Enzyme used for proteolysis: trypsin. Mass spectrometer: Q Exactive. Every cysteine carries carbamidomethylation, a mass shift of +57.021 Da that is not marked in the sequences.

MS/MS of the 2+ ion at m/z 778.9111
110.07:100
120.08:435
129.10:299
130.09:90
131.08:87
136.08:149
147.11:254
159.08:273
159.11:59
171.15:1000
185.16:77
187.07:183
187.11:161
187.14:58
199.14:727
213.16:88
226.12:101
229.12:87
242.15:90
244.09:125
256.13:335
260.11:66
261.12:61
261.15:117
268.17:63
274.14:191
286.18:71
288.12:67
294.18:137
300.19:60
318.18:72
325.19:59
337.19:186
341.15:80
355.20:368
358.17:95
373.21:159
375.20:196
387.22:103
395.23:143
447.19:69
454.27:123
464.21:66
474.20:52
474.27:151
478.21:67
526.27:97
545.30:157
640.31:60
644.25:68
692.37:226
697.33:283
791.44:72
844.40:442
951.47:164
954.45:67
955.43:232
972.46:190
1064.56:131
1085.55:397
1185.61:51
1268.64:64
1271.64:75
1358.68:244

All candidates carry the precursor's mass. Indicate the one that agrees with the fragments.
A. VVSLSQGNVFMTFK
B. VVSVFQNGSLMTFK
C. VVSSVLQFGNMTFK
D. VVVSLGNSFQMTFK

Answer: C

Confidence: 0.99
Fragment assignments:
y1 147.11
y2 294.18
y3 395.23
y4 526.27
y5 640.31
y6 697.33
y7 844.40
y8 972.46
y9 1085.55
y11 1271.64
y12 1358.68
b2 199.14
b3 286.18
b4 373.21
y1-H2O 129.10
y1-NH3 130.09
y8-H2O 954.45
y8-NH3 955.43
b3-H2O 268.17
b4-H2O 355.20
b5-H2O 454.27
a2 171.15
int VS-CO 159.11
int VL-CO 185.16
int VS 187.11
int VL 213.16
int LQ 242.15
int VSS-H2O 256.13
int VSS 274.14
int SVL 300.19
int SSVL 387.22
immonium F 120.08